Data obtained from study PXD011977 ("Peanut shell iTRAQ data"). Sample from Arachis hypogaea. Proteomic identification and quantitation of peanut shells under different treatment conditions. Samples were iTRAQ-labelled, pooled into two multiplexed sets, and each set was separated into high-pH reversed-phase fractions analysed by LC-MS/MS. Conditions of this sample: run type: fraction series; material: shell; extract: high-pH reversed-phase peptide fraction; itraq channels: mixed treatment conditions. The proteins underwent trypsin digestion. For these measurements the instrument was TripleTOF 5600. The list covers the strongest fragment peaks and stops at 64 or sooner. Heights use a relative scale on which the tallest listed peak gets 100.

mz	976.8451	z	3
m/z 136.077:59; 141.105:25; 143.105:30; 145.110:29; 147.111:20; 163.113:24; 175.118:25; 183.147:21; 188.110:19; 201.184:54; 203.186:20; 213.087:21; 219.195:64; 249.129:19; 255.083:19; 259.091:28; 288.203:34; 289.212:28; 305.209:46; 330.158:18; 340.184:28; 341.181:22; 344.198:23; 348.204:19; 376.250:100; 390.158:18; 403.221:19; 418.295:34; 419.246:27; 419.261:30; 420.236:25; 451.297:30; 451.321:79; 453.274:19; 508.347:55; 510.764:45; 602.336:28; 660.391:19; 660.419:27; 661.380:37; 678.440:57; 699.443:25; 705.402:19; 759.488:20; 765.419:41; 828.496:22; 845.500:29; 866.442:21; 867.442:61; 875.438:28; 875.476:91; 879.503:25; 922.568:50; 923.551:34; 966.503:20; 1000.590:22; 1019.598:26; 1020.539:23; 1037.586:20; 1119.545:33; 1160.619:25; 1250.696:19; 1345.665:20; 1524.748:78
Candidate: (itraq8)-RLTDDDIEFDMIGIDPSLANAFR - good
Modifications: an iTRAQ 8-plex tag on the N-terminus | Error: +16.8 ppm | Intensity explained: 15% | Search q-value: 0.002 | Protein: DNA-directed RNA polymerases I and III subunit RPAC1 (Ahy_A09g045032, A0A445BLD3) | Taxon: Arachis hypogaea | Residues the ladder does not order: R1-D6, I7-D10, M11-I12, G13-D15, P16-S17, L18-F22
Annotated peaks:
y1	175.118
b6(2+)	510.764
y8	875.476
b6	1020.539
b17(2+)	1119.545
y11	1160.619
b10	1524.748